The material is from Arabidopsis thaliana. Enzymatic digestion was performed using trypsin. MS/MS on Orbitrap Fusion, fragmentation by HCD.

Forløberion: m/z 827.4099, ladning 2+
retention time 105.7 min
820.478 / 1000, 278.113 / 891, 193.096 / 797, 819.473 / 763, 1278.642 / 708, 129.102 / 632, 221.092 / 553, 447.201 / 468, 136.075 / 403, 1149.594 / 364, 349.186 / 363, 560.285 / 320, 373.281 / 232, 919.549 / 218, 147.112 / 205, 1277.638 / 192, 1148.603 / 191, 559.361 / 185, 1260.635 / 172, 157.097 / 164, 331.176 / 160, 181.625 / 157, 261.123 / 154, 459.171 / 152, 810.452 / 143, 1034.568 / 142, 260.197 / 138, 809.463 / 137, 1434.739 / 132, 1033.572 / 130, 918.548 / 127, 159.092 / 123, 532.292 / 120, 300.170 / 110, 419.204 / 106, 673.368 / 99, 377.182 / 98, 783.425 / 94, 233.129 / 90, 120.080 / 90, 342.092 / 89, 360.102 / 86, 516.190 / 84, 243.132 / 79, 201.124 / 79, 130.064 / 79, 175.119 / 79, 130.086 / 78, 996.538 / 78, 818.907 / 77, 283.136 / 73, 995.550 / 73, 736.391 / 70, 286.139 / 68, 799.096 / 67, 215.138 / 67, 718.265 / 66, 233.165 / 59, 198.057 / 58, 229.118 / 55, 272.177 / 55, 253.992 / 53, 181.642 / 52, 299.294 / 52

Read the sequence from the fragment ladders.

Precursor m/z 827.4099, charge 2+, neutral mass 1652.805 Da.

y series read C-terminus first; origin at water plus a proton (19.018):
y1 147.112: +128.094 = K
y2 260.197: +113.085 = L/I
y3 373.281: +113.084 = L/I
y4 559.361: +186.080 = W
y6 819.473: +260.112 = possibly L/I + M(+15.99), or P + Y (order not shown)
y7 918.548: +99.075 = V
y8 1033.572: +115.024 = D
y9 1148.603: +115.031 = D
y10 1277.638: +129.035 = E
Intact peptide (MH+) less the final y ion: 376.17 = residues not identified by this step

b-ion series, N-terminus onward, starting at 1.007 (a proton):
b2 221.092: +220.085 = possibly G + Y (order not shown)
b3 278.113: +57.021 = G
b4 377.182: +99.069 = V

What the steps support is <gap 220.085>GVEDDV<gap 260.112>WLLK; they leave the rest open. L is written for L/I.

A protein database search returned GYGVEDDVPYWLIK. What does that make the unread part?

220.085 Da is GY, whose residues add up to 220.085.
260.112 Da is PY, whose residues add up to 260.116.
Its calculated mass is 1652.809 Da, and the precursor gives 1652.805.

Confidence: near certain, 99%
Marked peaks: y1-H2O (129.102), y1-NH3 (130.086), imm(Y) (136.075), y1 (147.112), internal GV (157.097), imm(W) (159.092), a2 (193.096), internal VE-CO (201.124), b2 (221.092), internal VE (229.118), internal PY-CO (233.129), y2 (260.197), internal PY (261.123), internal WL-CO (272.177), b3 (278.113), internal GVE (286.139), internal WL (300.170), internal EDD-H2O (342.092), a4 (349.186), internal EDD (360.102), y3 (373.281), b4 (377.182), internal PYW (447.201), internal VEDD (459.171), y4 (559.361), internal PYWL (560.285), internal PYWLI (673.368), b7-H2O (718.265), parent-NH3 2+ (818.907), y6 (819.473), y7 (918.548), y8 (1033.572), y8 isotope (1034.568), y9 (1148.603), y10 (1277.638)